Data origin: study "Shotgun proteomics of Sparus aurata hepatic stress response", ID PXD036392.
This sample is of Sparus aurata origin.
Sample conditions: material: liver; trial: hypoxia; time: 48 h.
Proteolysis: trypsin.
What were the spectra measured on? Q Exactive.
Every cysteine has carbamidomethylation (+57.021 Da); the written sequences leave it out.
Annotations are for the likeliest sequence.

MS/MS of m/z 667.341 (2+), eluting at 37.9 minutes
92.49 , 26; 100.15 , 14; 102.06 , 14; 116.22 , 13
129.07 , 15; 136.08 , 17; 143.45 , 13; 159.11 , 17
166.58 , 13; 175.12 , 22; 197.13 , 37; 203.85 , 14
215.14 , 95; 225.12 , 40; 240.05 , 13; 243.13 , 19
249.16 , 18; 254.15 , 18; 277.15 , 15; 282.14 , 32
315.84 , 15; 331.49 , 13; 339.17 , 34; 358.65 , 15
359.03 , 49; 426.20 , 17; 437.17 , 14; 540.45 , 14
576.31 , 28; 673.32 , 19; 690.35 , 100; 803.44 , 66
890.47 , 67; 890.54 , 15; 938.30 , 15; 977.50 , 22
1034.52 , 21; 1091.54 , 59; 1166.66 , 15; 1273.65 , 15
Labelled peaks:
102.06 a1
175.12 y1
215.14 a2
225.12 b2-18
243.13 b2
282.14 b3-18
339.17 b4-18
426.20 b5-18
576.31 y5
673.32 y6-17
690.35 y6
803.44 y7
890.47 y8
977.50 y9
1034.52 y10
1091.54 y11
Top hit: ELGGSSLNTNSVR
Conf.: very strong
Elemental formula: C53H92N18O22 | Calculated mass: 1332.6634 Da | Bonds covered: 8 of 12 | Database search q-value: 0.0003 | Protein's organism: Sparus aurata | Observed mass: 1332.667 Da | Order taken from the database: E1-L2, T9-V12